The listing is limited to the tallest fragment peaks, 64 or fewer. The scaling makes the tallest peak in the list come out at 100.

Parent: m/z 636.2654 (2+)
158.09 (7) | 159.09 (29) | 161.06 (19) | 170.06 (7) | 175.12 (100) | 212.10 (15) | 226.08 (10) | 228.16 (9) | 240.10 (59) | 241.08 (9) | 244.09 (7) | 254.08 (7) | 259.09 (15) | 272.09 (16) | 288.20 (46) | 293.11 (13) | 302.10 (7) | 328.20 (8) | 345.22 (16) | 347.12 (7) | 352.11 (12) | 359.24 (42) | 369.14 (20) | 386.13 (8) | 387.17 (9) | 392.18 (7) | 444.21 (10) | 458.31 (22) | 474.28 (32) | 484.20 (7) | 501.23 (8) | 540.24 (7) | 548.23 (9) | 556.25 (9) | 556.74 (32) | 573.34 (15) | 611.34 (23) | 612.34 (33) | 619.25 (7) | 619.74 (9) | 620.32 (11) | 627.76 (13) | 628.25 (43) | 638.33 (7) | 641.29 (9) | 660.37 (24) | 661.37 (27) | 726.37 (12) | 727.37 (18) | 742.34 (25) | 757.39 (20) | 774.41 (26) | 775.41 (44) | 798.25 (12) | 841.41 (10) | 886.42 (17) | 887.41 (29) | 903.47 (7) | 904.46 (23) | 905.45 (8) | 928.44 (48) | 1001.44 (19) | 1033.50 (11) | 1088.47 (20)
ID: [Formyl]-DQNC[Carbamidomethyl]DHWIR
Confidence in the match: 0.85
Other candidates: none close
Modifications: formylation on the N-terminus and carbamidomethylation on C4 | Formula: C52H74N18O18S | Theoretical neutral mass: 1270.5149 Da | Precursor error: +1.0 ppm | Bond coverage: 7 of 8 | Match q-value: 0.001 | Precursor neutral mass: 1270.516 Da | Order taken from the database: D1-Q2
Fragment assignments: {"y1+": 175.12, "y2+": 288.20, "y3+": 474.28, "y4+": 611.34, "y5+": 726.37, "b2+": 272.09, "b3+": 386.13, "b6+": 798.25, "y1-NH3+": 158.09, "y8-NH3++": 556.25, "b2-H2O+": 254.08, "a2+": 244.09, "immonium W": 159.09}

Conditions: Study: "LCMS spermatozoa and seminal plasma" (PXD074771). This sample is of Equus caballus origin. Experimental condition: material: seminal plasma. Protease: trypsin. Setup: Q Exactive HF, HCD.